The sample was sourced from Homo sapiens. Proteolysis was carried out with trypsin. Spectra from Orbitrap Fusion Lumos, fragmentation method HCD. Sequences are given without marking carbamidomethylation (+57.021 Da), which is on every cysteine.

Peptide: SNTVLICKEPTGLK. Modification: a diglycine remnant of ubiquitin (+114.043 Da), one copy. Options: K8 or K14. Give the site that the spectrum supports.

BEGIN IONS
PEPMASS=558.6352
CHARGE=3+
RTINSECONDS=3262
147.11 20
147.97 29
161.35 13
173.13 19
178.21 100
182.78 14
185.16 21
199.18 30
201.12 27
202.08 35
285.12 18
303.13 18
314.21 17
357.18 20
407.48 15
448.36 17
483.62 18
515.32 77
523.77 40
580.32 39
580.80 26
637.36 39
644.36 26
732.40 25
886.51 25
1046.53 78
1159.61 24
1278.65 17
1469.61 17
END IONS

Assigned site K8: SNTVLICK[GG]EPTGLK. Agreement with y1 at 147.11, y5 at 515.32 and y6 at 644.36 is found for K8 but not for K14.

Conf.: 0.99
Peaks accounted for:
147.11: y1
201.12: y4-NH3(2+)
202.08: b2
285.12: b3-H2O
303.13: b3
314.21: int(TVL)
515.32: y5
523.77: y8(2+)
580.32: y9(2+)
644.36: y6
886.51: y7
1046.53: y8
1159.61: y9